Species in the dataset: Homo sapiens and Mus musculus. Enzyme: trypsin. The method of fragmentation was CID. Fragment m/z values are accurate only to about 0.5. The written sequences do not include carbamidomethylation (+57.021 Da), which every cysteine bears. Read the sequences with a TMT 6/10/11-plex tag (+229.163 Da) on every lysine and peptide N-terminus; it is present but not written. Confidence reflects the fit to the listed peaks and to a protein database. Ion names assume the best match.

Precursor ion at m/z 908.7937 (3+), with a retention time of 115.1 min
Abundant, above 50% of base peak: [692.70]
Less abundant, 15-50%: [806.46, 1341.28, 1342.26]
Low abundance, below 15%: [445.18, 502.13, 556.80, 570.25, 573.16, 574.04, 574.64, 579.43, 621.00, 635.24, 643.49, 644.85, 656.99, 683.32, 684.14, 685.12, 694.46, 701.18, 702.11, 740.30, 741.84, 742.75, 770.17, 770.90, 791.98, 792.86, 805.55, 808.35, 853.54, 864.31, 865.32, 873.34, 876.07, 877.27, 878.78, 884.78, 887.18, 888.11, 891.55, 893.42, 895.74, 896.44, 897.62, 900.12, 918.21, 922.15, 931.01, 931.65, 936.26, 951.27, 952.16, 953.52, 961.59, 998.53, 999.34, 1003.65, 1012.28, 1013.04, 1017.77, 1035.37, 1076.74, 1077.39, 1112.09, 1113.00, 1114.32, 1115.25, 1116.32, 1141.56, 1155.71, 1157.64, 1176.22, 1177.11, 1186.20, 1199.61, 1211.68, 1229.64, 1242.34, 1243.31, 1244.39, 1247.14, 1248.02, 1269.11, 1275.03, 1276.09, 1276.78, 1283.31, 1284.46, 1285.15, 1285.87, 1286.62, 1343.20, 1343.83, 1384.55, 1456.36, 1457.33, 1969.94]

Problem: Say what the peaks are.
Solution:
ion	m/z
y6	502.13
b8++	570.25
b9++	635.24
b10++	692.70
y8	701.18
y8 isotope	702.11
b4-NH3	740.30
b11++	741.84
b12++	770.17
y9	864.31
y9 isotope	865.32
b15++	931.01
y10	951.27
y10 isotope	952.16
b6	953.52
b18++	1112.09
y11	1114.32
y11 isotope	1115.25
b21++	1211.68
y13	1242.34
y13 isotope	1243.31
y14	1341.28

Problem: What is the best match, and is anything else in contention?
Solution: GQWRPVSVEDVGAYSYQAGAAAGR
Match confidence: 99%

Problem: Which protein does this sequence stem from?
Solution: Brain-enriched guanylate kinase-associated protein (Begain, Q68EF6, Mus musculus), residues 415 to 438.

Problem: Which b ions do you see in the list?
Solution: b6, b8, b9, b10, b11, b12, b15, b18 and b21.

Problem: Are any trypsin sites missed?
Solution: Count: 0.

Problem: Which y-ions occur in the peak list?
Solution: y6, y8, y9, y10, y11, y13 and y14.